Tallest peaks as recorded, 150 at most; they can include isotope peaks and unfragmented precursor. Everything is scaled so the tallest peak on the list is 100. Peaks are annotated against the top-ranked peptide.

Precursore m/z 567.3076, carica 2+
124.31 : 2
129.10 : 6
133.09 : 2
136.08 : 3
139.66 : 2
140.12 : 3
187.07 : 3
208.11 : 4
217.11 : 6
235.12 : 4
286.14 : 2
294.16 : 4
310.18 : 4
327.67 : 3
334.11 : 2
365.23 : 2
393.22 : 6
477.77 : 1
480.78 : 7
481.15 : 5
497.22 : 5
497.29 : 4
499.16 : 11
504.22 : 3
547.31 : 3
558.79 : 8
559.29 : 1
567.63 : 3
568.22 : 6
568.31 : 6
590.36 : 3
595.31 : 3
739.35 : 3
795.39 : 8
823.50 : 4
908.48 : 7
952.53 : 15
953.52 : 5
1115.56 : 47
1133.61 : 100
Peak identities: 310.18: y2 +KY; 595.31: y4 +ER; 795.39: y6 +AE; 908.48: y7 +I; 952.53: b8; 208.11: b2-H2O; 393.22: b4-NH3; 558.79: precursor-NH3 2+; 136.08: Y immonium; 559.29: precursor-NH3 2+ isotope
Candidate peptides:
1. QPIAEERKY, probability 0.99
PTMs: none
Molecular formula: C50H80N14O16
Monoisotopic mass: 1132.5877 Da
Error: +11.4 ppm
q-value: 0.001
Protein match: Ciliogenesis and planar polarity effector 1 (CPLANE1, Q9H799)
Position in protein: 2388-2396
Neutral mass: 1132.601 Da

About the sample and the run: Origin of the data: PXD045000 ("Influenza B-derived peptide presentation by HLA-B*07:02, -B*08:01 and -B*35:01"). Sample: Homo sapiens. Sample conditions: strain: C1R.B*35:01; material: B-lymphoblastoid cells; genotype: transfected with HLA-B*35:01; treatment: uninfected; extract: HLA class I peptides immunopurified with W6/32 antibody; fraction: pool 8. Which protease was used? None; the peptides were measured undigested. The measurements were made on Q Exactive.